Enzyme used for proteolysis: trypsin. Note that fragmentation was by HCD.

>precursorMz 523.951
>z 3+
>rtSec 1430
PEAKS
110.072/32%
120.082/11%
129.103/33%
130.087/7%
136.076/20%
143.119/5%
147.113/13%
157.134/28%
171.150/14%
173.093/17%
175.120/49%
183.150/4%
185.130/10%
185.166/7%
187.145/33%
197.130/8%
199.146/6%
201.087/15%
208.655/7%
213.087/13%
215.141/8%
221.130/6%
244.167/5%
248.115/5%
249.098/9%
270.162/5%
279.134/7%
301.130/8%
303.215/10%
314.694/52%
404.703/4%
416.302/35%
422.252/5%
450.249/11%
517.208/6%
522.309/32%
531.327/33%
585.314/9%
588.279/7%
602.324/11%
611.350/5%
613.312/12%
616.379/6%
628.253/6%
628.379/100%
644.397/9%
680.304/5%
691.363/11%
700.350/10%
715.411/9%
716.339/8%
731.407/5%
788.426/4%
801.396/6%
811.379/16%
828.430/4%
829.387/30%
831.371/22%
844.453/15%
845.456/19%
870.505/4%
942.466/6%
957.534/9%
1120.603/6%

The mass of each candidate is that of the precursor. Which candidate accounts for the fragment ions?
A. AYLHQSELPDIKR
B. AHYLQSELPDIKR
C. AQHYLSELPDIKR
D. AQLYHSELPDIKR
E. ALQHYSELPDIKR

(E)

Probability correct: 0.99
Ion assignments: 175.120 (y_1 +R), 303.215 (y_2 +K), 416.302 (y_3 +I), 208.655 (y_3++), 531.327 (y_4 +D), 628.379 (y_5 +P), 314.694 (y_5++), 870.505 (y_7 +EL), 957.534 (y_8 +S), 1120.603 (y_9 +Y), 185.130 (b_2 +AL), 450.249 (b_4 +QH), 613.312 (b_5 +Y), 700.350 (b_6 +S), 829.387 (b_7 +E), 942.466 (b_8 +L), 611.350 (y_5-NH3), 811.379 (b_7-H2O), 157.134 (a_2), 422.252 (a_4), 585.314 (a_5), 801.396 (a_7), 213.087 (internal-PD), 301.130 (internal-HY), 517.208 (internal-HYSE), 110.072 (H immonium), 136.076 (Y immonium)